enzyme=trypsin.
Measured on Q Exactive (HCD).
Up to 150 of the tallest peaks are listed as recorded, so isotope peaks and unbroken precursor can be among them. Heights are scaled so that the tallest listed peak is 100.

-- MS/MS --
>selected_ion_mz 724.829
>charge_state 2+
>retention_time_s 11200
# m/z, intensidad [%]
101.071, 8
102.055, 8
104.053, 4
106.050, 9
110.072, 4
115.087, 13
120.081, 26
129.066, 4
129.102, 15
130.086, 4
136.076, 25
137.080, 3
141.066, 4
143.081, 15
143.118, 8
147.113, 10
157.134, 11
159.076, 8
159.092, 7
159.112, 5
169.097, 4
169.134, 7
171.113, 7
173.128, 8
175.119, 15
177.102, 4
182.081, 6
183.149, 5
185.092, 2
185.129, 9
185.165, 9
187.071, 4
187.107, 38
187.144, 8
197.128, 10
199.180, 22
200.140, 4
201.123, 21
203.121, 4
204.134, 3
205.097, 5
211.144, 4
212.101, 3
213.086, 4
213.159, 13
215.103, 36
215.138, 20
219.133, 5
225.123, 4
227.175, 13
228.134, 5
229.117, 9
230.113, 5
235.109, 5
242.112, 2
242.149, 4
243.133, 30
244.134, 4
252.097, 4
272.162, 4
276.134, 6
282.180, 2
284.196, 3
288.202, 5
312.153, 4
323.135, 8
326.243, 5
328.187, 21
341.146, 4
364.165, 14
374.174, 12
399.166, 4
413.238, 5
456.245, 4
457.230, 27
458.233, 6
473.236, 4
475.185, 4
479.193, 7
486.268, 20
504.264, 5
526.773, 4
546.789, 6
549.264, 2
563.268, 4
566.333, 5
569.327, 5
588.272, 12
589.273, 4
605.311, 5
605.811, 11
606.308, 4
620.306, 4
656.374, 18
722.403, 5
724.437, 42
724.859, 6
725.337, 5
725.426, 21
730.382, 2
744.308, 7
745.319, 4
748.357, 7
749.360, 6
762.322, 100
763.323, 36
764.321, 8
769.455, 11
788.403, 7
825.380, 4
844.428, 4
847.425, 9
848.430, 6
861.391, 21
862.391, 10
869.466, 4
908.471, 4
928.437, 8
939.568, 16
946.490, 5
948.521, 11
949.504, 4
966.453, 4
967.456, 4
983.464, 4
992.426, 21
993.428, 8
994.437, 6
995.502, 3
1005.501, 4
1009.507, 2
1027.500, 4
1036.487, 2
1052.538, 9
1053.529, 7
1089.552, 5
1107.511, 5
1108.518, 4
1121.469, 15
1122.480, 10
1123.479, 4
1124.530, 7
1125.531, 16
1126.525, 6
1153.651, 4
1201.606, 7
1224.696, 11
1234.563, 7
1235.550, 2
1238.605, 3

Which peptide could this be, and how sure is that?
DVLEMVPWDGC(cam)K
How sure: 0.99

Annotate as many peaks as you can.
y1 (147.113) | y3 (364.165) | y4 (479.193) | y6 (762.322) | y7 (861.391) | y8 (992.426) | y9 (1121.469) | y10 (1234.563) | b2 (215.103) | b3 (328.187) | b4 (457.230) | b5 (588.272) | y1-H2O (129.102) | y1-NH3 (130.086) | y6-H2O (744.308) | a2 (187.107) | int LEM (374.174) | int PWD (399.166) | immonium E (102.055) | immonium M (104.053) | immonium W (159.092) | b4 isotope (458.233) | b5 isotope (589.273) | y6 isotope (763.323) | y6 2nd isotope (764.321) | y7 isotope (862.391) | y8 isotope (993.428) | y8 2nd isotope (994.437) | y9 isotope (1122.480) | y9 2nd isotope (1123.479)

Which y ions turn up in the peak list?
y1, y3, y4, y6, y7, y8, y9 and y10.

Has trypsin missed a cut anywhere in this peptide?
None were missed.

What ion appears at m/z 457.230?
Ion b4 is the peak at m/z 457.230: the first 4 residues (DVLE), charge 1+.